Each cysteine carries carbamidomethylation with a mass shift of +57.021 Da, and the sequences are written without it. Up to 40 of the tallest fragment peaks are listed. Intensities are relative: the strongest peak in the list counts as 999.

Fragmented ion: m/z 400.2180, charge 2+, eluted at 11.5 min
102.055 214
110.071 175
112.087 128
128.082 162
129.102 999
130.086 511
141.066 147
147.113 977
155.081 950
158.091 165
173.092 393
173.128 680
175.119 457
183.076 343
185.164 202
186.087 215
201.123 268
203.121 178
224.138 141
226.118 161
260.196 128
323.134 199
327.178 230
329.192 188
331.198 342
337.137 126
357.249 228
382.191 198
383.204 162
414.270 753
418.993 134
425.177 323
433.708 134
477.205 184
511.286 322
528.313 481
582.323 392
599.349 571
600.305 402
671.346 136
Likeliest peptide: EAANGPLK
Probability correct: 99%
Modified residues: none
Monoisotopic mass: 798.4236 Da
Matched intensity: 61%
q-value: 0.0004
Order not fixed by the main ion series: E1-A2
Peak labels: y1-H2O at 129.102, y1 at 147.113, int. GP at 155.081, y4 at 414.270, y6 at 599.349, y1-NH3 at 130.086, y5 at 528.313, a2 at 173.092, y6-NH3 at 582.323, b2-H2O at 183.076, b5-H2O at 425.177, y5-NH3 at 511.286, y3 at 357.249, int. AN at 186.087, a1 at 102.055, int. AN-CO at 158.091, y2 at 260.196

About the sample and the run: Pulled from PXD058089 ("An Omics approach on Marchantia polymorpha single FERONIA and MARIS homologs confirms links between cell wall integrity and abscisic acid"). The sample material stems from Marchantia polymorpha. Experimental condition: run type: fraction series; material: thallus with rhizoids; pooled conditions: Tak-1, Tak-2, Mpfer-1, Mpmri-1; extract: strong cation exchange fractionation; fraction: SCX fraction 7. For digestion, trypsin was used. Acquisition details: instrument Q Exactive Plus, fragmentation HCD.